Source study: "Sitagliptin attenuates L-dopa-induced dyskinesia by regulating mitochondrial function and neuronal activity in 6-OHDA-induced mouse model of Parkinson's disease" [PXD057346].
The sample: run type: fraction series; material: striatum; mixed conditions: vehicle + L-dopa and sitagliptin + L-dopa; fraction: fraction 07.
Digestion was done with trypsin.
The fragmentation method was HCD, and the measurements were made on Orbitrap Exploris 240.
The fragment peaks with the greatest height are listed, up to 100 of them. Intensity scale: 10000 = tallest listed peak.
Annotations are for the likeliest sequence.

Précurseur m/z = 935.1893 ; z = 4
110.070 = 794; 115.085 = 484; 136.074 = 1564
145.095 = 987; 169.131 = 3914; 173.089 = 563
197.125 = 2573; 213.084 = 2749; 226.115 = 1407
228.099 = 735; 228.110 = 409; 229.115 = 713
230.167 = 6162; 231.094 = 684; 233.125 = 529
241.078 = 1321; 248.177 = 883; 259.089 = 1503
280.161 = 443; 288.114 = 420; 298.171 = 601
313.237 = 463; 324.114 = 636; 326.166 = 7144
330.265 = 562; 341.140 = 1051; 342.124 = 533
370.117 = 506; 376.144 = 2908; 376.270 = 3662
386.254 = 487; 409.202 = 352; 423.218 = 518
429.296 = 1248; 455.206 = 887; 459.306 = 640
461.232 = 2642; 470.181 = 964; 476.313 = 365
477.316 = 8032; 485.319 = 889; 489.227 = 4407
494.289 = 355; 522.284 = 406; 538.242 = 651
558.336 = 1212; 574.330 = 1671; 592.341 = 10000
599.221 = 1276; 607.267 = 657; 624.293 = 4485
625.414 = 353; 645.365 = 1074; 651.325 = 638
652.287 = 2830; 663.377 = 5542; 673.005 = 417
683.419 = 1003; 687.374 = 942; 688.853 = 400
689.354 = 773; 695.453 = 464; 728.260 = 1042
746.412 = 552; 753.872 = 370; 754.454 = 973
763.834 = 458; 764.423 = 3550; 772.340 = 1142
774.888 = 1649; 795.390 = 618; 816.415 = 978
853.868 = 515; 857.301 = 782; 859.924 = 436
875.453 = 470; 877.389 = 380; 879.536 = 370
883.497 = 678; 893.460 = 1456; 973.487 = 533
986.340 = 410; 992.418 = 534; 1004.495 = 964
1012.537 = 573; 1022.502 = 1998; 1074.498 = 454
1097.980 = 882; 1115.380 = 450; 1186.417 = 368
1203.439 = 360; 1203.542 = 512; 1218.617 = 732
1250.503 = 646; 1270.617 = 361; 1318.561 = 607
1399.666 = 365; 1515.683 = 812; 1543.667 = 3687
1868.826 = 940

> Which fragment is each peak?
376.270  y_1 +K(tmt)
477.316  y_2 +T
592.341  y_3 +D
663.377  y_4 +A
764.423  y_5 +T
893.460  y_6 +E
1022.502  y_7 +E
1218.617  y_9 +PV
376.144  b_3 +YPD
489.227  b_4 +L
652.287  b_5 +Y
877.389  b_7 +PQ
992.418  b_8 +D
1250.503  b_10 +EE
1097.980  b_16++
459.306  y_2-H2O
574.330  y_3-H2O
645.365  y_4-H2O
746.412  y_5-H2O
875.453  y_6-H2O
1004.495  y_7-H2O
233.125  a_2
461.232  a_4
624.293  a_5
145.095  int TA-CO
169.131  int PV-CO
173.089  int TA
197.125  int PV
213.084  int PD
226.115  int PQ
229.115  int DL
231.094  int ET
241.078  int EE-H2O
259.089  int EE
288.114  int TAD
326.166  int PDL
341.140  int PQD
423.218  int PVEP
429.296  int AK(tmt)
455.206  int EPVE
470.181  int PQDE
522.284  int PVEPV
558.336  int EAK(tmt)
599.221  int PQDEE
625.414  int AK(tmt)PV
651.325  int PVEPVE
683.419  int K(tmt)PVE
687.374  int EEAK(tmt)
728.260  int PQDEEE
136.074  imm(Y)
230.167  intact tag

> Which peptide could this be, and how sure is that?
- YPDLYPQDEEEEEEAK(tmt)PVEPVEETADTK(tmt), very high, 99%

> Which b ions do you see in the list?
b3, b4, b5, b7, b8, b10 and b16.